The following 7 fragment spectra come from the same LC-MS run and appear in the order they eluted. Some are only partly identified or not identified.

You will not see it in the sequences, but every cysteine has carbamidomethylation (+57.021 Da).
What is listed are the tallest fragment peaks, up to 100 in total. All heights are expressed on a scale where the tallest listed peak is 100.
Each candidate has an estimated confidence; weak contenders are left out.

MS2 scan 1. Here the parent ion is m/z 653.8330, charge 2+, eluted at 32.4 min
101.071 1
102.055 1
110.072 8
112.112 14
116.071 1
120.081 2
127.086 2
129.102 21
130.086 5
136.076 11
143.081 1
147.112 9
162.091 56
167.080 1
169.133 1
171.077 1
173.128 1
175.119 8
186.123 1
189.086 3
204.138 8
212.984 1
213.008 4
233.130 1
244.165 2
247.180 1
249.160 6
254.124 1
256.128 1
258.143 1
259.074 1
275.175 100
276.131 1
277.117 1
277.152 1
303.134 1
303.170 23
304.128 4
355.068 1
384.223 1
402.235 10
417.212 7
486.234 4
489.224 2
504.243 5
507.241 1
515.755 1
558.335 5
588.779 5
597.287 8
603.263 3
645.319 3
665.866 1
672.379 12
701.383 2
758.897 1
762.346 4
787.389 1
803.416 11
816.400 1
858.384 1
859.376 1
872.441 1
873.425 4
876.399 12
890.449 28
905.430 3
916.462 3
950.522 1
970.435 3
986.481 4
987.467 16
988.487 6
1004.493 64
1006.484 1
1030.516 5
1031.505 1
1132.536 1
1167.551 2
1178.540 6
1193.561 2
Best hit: no confident match

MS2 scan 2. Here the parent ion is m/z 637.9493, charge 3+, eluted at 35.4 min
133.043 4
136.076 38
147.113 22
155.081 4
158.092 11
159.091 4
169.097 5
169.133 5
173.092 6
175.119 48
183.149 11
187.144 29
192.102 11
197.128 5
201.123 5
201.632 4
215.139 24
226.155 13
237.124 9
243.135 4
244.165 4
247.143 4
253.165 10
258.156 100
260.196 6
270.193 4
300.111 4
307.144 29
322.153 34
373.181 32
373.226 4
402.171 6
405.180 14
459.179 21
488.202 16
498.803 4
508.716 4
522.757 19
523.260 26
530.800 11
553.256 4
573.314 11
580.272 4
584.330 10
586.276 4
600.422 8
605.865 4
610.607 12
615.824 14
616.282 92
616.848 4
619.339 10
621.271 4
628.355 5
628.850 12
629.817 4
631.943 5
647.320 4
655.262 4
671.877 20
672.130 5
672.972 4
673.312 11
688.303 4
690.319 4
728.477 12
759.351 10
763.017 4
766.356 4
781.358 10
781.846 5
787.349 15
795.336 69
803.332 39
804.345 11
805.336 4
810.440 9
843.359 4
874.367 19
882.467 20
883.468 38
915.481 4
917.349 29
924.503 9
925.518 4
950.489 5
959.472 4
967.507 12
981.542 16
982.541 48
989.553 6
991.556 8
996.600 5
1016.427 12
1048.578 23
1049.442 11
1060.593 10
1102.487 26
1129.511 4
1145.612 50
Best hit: CRELEDALDSERDM(ox)R selected as M+1, probability 0.40; or another sequence or form, probability 0.60
Fragment annotation:
| m/z | ion |
|---|---|
| 133.04 | a1 |
| 158.09 | y1-NH3 |
| 175.12 | y1 |
| 258.16 | y2-CH4SO |
| 300.11 | b2-NH3 |
| 322.15 | y2 |
| 373.18 | y3-CH4SO |
| 402.17 | b6++ |
| 405.18 | y6++ |
| 616.28 | p-CH4SO+++ |
| 631.94 | p-NH3+++ |
| 688.30 | b5 |
| 795.34 | b13++ |
| 803.33 | b6 |
| 874.37 | b7 |
| 1102.49 | b9 |

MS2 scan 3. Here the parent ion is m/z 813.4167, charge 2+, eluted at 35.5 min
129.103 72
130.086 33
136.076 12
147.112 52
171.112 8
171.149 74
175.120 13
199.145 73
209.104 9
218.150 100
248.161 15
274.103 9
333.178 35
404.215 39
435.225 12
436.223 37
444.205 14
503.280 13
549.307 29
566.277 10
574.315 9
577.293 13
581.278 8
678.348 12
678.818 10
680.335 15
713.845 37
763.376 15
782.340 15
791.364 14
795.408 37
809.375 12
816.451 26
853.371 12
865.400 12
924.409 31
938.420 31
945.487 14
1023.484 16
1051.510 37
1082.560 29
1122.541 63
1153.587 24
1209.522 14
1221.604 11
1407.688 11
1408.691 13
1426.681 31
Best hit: VVASDAHEELAVADAK selected as M+1, probability 0.99
Modifications: none
Bonds covered: 13 of 15
Fragment annotation:
| m/z | ion |
|---|---|
| 129.10 | y1-H2O |
| 130.09 | y1-NH3 |
| 147.11 | y1 |
| 171.11 | internal-VA |
| 171.15 | a2 |
| 199.15 | b2 |
| 209.10 | internal-AH |
| 218.15 | y2 |
| 274.10 | internal-ASD |
| 333.18 | y3 |
| 404.22 | y4 |
| 503.28 | y5 |
| 574.32 | y6 |
| 577.29 | y11++ |
| 680.34 | b7 |
| 713.85 | y14++ |
| 763.38 | y15++ |
| 791.36 | b8-H2O |
| 809.38 | b8 |
| 816.45 | y8 |
| 938.42 | b9 |
| 945.49 | y9 |
| 1051.51 | b10 |
| 1082.56 | y10 |
| 1122.54 | b11 |
| 1153.59 | y11 |
| 1221.60 | b12 |
| 1407.69 | b14 |
| 1408.69 | y14-H2O |
| 1426.68 | y14 |

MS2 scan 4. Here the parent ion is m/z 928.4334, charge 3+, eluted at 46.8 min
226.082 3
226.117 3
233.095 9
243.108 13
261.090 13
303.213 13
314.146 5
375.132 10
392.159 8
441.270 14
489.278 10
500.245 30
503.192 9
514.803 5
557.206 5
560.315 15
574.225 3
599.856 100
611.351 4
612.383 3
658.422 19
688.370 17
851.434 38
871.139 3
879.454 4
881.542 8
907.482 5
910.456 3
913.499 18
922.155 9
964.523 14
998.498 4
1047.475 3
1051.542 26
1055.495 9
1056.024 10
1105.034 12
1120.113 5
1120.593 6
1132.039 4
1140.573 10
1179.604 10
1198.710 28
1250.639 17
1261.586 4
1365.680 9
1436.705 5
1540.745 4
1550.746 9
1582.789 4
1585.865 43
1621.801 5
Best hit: MENQAVDMNKANADAQSLYQAGEKR selected as M+1, probability 0.99
Modifications: none
Bonds covered: 18 of 24
Fragment annotation:
| m/z | ion |
|---|---|
| 233.10 | a2 |
| 243.11 | internal-NQ |
| 261.09 | b2 |
| 303.21 | y2 |
| 314.15 | internal-NQA |
| 375.13 | b3 |
| 489.28 | y4 |
| 503.19 | b4 |
| 557.21 | b5-NH3 |
| 560.32 | y5 |
| 574.23 | b5 |
| 688.37 | y6 |
| 851.43 | y7 |
| 964.52 | y8 |
| 1051.54 | y9 |
| 1055.50 | y19++ |
| 1105.03 | y20++ |
| 1132.04 | y21-NH3++ |
| 1140.57 | y21++ |
| 1179.60 | y10 |
| 1250.64 | y11 |
| 1261.59 | y23++ |
| 1365.68 | y12 |
| 1436.71 | y13 |
| 1550.75 | y14 |
| 1621.80 | y15 |

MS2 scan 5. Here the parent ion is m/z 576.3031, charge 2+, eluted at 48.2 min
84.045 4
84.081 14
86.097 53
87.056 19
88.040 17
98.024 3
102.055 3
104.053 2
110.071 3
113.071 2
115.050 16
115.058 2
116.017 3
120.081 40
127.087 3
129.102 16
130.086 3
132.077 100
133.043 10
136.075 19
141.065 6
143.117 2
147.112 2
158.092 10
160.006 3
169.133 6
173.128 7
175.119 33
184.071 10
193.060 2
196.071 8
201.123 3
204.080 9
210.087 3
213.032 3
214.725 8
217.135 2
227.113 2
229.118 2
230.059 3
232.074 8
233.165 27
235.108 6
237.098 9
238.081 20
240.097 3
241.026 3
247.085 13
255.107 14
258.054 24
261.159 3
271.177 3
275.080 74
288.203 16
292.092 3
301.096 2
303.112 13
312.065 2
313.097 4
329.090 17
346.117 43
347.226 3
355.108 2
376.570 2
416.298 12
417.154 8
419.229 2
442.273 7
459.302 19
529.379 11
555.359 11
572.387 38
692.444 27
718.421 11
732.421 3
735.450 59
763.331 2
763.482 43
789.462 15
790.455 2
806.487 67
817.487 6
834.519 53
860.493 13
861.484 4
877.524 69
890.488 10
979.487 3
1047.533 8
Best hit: NCAAYLK(carb)LR, probability 0.90
Modifications: carbamylation on K7
Bonds covered: 7 of 8
Fragment annotation:
| m/z | ion |
|---|---|
| 86.10 | imm L/I |
| 87.06 | a1 |
| 133.04 | imm C(cam) |
| 136.08 | imm Y |
| 158.09 | y1-NH3 |
| 175.12 | y1 |
| 204.08 | internal-CA-CO |
| 232.07 | internal-CA |
| 235.11 | internal-AY |
| 247.09 | a2 |
| 258.05 | b2-NH3 |
| 271.18 | y2-NH3 |
| 275.08 | b2 |
| 288.20 | y2 |
| 303.11 | internal-CAA |
| 329.09 | b3-NH3 |
| 346.12 | b3 |
| 417.15 | b4 |
| 419.23 | internal-AAYL |
| 442.27 | y3-NH3 |
| 459.30 | y3 |
| 555.36 | y4-NH3 |
| 572.39 | y4 |
| 718.42 | y5-NH3 |
| 735.45 | y5 |
| 789.46 | y6-NH3 |
| 806.49 | y6 |
| 860.49 | y7-NH3 |
| 877.52 | y7 |

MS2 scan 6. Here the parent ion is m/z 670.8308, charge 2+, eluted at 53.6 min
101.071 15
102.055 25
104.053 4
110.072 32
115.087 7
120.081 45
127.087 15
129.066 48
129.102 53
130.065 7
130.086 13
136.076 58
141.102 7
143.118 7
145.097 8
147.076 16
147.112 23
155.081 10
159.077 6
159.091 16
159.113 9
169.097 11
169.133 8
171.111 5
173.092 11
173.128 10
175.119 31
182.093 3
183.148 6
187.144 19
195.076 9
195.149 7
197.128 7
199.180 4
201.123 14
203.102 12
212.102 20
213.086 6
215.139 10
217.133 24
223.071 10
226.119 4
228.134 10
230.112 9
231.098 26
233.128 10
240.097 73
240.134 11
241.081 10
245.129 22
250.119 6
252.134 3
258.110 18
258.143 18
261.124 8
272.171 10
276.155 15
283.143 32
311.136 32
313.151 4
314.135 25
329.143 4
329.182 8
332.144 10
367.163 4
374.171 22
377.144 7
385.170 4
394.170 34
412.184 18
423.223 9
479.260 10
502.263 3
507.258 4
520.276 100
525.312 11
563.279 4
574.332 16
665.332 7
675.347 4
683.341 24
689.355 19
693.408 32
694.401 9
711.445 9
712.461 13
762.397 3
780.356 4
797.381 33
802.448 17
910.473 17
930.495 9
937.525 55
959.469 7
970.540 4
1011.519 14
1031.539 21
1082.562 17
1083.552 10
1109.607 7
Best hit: EQATINYPFEK selected as M+1, probability 0.99
Modifications: none
Bonds covered: 9 of 10
Fragment annotation:
| m/z | ion |
|---|---|
| 101.07 | imm Q |
| 102.06 | a1 |
| 120.08 | imm F |
| 129.10 | y1-H2O |
| 130.09 | y1-NH3 |
| 136.08 | imm Y |
| 147.11 | y1 |
| 230.11 | a2 |
| 240.10 | b2-H2O |
| 241.08 | b2-NH3 |
| 258.11 | b2 |
| 258.14 | y2-H2O |
| 276.16 | y2 |
| 311.14 | b3-H2O |
| 329.14 | b3 |
| 329.18 | internal-TIN |
| 374.17 | internal-PFE |
| 412.18 | b4-H2O |
| 423.22 | y3 |
| 502.26 | y4-H2O |
| 520.28 | y4 |
| 665.33 | y5-H2O |
| 683.34 | y5 |
| 780.36 | y6-NH3 |
| 797.38 | y6 |
| 910.47 | y7 |
| 1011.52 | y8 |
| 1082.56 | y9 |

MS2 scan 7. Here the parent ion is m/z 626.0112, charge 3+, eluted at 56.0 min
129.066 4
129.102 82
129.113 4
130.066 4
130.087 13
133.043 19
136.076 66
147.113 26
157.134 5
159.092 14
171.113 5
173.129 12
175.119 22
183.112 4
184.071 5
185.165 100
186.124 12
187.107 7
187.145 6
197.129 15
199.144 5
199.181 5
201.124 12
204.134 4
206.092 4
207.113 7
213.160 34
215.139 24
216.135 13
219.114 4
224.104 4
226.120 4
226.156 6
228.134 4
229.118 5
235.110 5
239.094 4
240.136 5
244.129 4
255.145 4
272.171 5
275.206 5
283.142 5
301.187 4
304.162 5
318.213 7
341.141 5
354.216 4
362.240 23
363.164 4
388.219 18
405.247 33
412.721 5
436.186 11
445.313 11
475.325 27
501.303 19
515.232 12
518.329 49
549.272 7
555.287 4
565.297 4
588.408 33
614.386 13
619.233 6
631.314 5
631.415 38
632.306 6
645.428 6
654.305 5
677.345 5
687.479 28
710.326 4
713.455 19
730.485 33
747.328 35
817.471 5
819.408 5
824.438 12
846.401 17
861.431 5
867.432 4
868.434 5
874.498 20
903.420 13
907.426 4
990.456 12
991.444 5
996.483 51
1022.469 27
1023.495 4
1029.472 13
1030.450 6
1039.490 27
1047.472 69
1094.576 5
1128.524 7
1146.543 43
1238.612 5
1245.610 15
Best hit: KPDQYDVGSGVVLLSK(carb)K, probability 0.90
Modifications: carbamylation on K16
Bonds covered: 13 of 16
Fragment annotation:
| m/z | ion |
|---|---|
| 129.10 | y1-H2O |
| 130.09 | y1-NH3 |
| 136.08 | imm Y |
| 147.11 | y1 |
| 173.13 | internal-LS-CO |
| 183.11 | internal-LS-H2O |
| 185.17 | internal-VL-CO |
| 199.14 | internal-VV |
| 201.12 | internal-LS |
| 213.16 | internal-VL |
| 226.12 | b4-H2O++ |
| 226.16 | b2 |
| 244.13 | internal-VGS |
| 301.19 | y2-NH3 |
| 318.21 | y2 |
| 388.22 | y3-NH3 |
| 405.25 | y3 |
| 501.30 | y4-NH3 |
| 515.23 | b10-H2O++ |
| 518.33 | y4 |
| 614.39 | y5-NH3 |
| 619.23 | internal-PDQYD |
| 631.42 | y5 |
| 632.31 | b5 |
| 713.46 | y6-NH3 |
| 730.49 | y6 |
| 747.33 | b6 |
| 846.40 | b7 |
| 903.42 | b8 |
| 990.46 | b9 |
| 1029.47 | b10-H2O |
| 1030.45 | b10-NH3 |
| 1047.47 | b10 |
| 1128.52 | b11-H2O |
| 1146.54 | b11 |
| 1245.61 | b12 |

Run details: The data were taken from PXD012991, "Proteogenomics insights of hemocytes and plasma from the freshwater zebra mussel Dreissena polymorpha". organism=Dreissena polymorpha. Digestion enzyme: trypsin. Measurements were performed with Q Exactive as the instrument.